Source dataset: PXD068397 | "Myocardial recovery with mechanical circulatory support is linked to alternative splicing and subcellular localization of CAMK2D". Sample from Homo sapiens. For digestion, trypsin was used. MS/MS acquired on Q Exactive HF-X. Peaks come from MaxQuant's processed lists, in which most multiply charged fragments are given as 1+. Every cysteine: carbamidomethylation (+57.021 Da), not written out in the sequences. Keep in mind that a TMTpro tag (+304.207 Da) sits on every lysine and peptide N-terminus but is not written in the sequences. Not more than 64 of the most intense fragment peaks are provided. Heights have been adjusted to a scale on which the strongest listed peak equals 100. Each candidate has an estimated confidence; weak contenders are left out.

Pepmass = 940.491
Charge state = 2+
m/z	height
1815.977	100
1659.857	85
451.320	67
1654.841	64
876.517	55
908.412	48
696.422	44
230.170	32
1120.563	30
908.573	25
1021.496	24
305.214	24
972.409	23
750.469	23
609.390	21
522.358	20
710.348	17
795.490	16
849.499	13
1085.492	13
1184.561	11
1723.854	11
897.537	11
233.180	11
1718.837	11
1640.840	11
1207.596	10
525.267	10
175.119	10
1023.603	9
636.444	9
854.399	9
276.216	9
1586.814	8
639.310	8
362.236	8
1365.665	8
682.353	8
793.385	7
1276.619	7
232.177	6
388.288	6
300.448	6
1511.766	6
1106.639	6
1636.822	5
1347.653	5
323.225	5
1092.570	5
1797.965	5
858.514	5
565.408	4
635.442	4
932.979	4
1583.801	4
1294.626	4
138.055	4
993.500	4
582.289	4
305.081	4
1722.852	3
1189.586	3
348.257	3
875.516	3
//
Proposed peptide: GM[Dioxidation]GGAM[Oxidation]DLVSSAK [probable, 90%]
Mods: dioxidation on M2 and oxidation on M6
Elemental formula: C65[13C]14H136N16[15N]4O27S2
Theoretical neutral mass: 1878.9676 Da
Intensity explained: 45%
Bonds covered: 12 of 12
Source protein: Succinyl-CoA:3-ketoacid coenzyme A transferase 1, mitochondrial (OXCT1, P55809)
Position in protein: 422-434
Taxon: Homo sapiens
Neutral mass: 1878.967 Da
Fragment ions: 451.32 y1; 908.41 b7-CH4SO; 696.42 y4; 1120.56 b9-CH4SO; 908.57 y6; 1021.50 b8-CH4SO; 305.21 cleaved tag; 972.41 b7; 609.39 y3; 522.36 y2; 710.35 b5; 795.49 y5; 1085.49 b8; 1184.56 b9; 1207.60 b10-CH4SO; 525.27 b2; 1023.60 y7; 639.31 b4; 362.24 b1; 1365.67 b12-CH4SO; 682.35 a5; 793.39 b6-CH4SO; 1106.64 y8-CH4SO; 1294.63 b11-CH4SO; 582.29 b3